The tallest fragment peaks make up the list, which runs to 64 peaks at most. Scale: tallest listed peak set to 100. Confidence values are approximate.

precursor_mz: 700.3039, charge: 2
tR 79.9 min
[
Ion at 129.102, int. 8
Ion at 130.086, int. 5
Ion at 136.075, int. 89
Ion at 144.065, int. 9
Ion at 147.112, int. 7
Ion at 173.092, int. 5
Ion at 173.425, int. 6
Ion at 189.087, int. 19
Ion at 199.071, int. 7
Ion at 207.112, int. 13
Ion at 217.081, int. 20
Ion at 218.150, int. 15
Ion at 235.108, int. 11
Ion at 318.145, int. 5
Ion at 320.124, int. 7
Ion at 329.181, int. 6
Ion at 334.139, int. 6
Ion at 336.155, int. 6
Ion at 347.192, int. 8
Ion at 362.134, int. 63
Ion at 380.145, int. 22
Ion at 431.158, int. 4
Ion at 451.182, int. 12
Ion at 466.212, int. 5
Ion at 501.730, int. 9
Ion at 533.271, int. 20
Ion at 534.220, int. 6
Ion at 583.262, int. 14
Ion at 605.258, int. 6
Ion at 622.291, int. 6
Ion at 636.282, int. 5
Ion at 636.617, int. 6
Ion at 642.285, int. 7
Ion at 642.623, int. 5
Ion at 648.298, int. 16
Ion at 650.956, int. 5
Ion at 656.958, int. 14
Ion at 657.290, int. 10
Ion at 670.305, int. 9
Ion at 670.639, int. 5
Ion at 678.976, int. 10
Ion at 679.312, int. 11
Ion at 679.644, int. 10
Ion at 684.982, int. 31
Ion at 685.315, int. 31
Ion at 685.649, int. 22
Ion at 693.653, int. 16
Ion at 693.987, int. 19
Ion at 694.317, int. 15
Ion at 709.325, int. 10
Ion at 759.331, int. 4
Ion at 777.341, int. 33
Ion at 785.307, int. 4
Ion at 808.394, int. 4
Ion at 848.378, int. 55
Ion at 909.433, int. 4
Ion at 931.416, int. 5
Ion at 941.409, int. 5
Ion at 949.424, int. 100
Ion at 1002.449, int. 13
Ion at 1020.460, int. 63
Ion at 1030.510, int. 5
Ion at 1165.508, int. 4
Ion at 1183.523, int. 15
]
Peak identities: 949.424 -> y8; 136.075 -> imm(Y); 1020.460 -> y9; 362.134 -> b3-H2O; 848.378 -> y7; 777.341 -> y6; 380.145 -> b3; 217.081 -> b2; 533.271 -> y4; 189.087 -> a2; 648.298 -> y5; 1183.523 -> y10; 218.150 -> y2; 583.262 -> y10-H2O^2; 1002.449 -> y9-H2O; 207.112 -> internal YA-CO; 451.182 -> b4; 235.108 -> internal YA; 501.730 -> y9-H2O^2; 347.192 -> y3; 129.102 -> y1-H2O; 147.112 -> y1; 199.071 -> b2-H2O; 534.220 -> b5-H2O; 329.181 -> y3-H2O; 605.258 -> b6-H2O; 336.155 -> internal TYA; 130.086 -> y1-NH3; 931.416 -> y8-H2O; 173.092 -> internal AT; 466.212 -> y8-H2O^2; 318.145 -> internal TYA-H2O; 1165.508 -> y10-H2O; 759.331 -> y6-H2O; 431.158 -> internal EDW
Hits:
#1 DTYATAEDWEAK, probability 99%
Modified residues: none
Formula: C61H86N14O24
Matched intensity: 70%
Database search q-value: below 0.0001
Source protein: Phosphoenolpyruvate carboxykinase (ATP) (pckA, C0D045)

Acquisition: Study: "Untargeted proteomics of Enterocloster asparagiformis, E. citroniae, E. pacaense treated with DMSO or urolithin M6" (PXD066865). Sample details: material: cell lysate; treatment: vehicle (DMSO); time: 4 h. The sample was digested using trypsin. MS used: Orbitrap Fusion.